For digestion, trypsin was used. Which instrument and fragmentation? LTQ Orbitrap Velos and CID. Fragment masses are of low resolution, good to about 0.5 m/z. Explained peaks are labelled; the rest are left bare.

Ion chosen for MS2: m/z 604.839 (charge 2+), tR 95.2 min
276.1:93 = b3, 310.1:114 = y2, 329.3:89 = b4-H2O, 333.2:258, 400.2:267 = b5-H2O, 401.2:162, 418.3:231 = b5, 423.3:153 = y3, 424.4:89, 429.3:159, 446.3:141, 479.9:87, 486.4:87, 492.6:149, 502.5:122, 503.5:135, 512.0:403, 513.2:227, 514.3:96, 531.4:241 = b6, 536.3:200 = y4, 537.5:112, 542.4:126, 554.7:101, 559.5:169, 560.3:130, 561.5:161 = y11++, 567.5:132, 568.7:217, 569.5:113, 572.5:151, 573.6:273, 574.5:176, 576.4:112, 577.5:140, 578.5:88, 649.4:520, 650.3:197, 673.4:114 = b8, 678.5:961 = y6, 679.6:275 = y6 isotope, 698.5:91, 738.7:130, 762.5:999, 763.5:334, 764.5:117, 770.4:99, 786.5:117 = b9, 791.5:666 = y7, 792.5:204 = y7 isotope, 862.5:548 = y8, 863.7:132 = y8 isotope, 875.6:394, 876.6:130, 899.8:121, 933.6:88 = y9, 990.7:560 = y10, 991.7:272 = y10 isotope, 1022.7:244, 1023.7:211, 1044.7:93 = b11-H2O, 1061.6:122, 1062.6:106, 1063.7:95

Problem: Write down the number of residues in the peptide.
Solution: Residues: 12.

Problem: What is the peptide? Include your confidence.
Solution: SMGAAIAALIYK [almost certain]

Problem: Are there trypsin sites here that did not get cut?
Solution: There are none.

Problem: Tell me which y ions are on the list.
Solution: y2, y3, y4, y6, y7, y8, y9, y10 and y11.

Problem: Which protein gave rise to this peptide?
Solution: Lipase-esterase (lip3, Q601F4, Mesomycoplasma hyopneumoniae), residues 102 to 113.